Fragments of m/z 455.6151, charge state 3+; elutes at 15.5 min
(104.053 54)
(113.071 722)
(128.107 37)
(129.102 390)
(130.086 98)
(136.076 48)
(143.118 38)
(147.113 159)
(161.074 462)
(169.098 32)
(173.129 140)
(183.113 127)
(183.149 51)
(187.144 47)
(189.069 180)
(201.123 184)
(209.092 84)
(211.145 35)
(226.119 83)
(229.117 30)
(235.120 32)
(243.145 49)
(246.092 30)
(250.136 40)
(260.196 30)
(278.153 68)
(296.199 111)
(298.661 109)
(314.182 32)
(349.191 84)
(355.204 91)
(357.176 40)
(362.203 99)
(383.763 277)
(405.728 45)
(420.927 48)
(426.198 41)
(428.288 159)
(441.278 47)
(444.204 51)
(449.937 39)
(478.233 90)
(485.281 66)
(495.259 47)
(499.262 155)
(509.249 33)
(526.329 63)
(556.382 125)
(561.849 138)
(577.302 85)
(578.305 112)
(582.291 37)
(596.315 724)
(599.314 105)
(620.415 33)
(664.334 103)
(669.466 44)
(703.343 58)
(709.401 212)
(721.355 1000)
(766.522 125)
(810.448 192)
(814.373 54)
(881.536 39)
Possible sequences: {"NKAGIDPIKPALK": "99%"}
Modifications: none; Precursor error: +3.5 ppm; Cleavages seen: 9 of 12; Protein: Endothelin-converting enzyme 1 (Celly_1578, F0RA58); Protein positions: 131-143; Neutral mass: 1363.823 Da; Order not fixed by the main ion series: N1-K2, G4-I5, P10-A11
Peak identities:
- 113.07: b_2-H2O(2+)
- 129.10: y_1-H2O
- 130.09: y_1-NH3
- 147.11: y_1
- 226.12: b_2-NH3
- 243.15: b_2
- 260.20: y_2
- 314.18: b_3
- 357.18: int(AGID)
- 383.76: y_7(2+)
- 428.29: y_4
- 441.28: y_8(2+)
- 449.94: p-NH3(3+)
- 526.33: y_10(2+)
- 556.38: y_5
- 561.85: y_11(2+)
- 582.29: b_6-NH3
- 599.31: b_6
- 620.42: int(PIKPAL)
- 669.47: y_6
- 766.52: y_7
- 881.54: y_8
Apparently also in the isolation window: GMGSVEAMK [z=2] - b_2 189.07, b_3 246.09, y_2 278.15, y_3 349.19, y_4 478.23, y_5 577.30, y_6 664.33, y_7 721.36

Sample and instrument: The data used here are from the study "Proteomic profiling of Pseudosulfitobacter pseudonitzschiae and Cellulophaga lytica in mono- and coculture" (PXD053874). The study covers Cellulophaga lytica and Pseudosulfitobacter pseudonitzschiae. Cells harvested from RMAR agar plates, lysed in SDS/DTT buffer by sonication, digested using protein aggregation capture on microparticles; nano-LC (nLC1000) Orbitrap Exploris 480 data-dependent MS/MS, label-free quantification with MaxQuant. Recorded for this sample: material: cells from agar colonies; medium: RMAR agar (1.2% agar). Protease for the digest: trypsin. Instrument: Orbitrap Exploris 480; fragmentation: HCD.